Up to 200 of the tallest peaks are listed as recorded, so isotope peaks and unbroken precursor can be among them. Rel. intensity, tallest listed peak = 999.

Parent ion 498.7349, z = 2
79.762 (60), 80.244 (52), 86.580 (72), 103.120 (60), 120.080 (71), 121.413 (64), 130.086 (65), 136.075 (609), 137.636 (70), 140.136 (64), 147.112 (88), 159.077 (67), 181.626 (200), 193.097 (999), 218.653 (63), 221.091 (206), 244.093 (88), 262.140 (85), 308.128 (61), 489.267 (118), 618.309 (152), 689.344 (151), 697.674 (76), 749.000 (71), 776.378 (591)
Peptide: GYSAENIDK - confident, 99%
Formula: C42H65N11O17; Mass error: -0.7 ppm; Matched intensity: 78%; Cleavages seen: 6 of 8; Neutral mass: 995.455 Da; Order not shown by the fragments: G1-Y2, N6-I7
Ions assigned: 147.112 -> y1 | 262.140 -> y2 | 489.267 -> y4 | 618.309 -> y5 | 689.344 -> y6 | 776.378 -> y7 | 221.091 -> b2 | 308.128 -> b3 | 130.086 -> y1-NH3 | 193.097 -> a2 | 159.077 -> internal SA | 244.093 -> internal EN | 136.075 -> immonium Y

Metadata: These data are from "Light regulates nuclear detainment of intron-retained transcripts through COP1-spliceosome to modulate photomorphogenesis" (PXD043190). The sample is from Arabidopsis thaliana. Peptides were produced with trypsin as the protease. Setup: Orbitrap Fusion, HCD.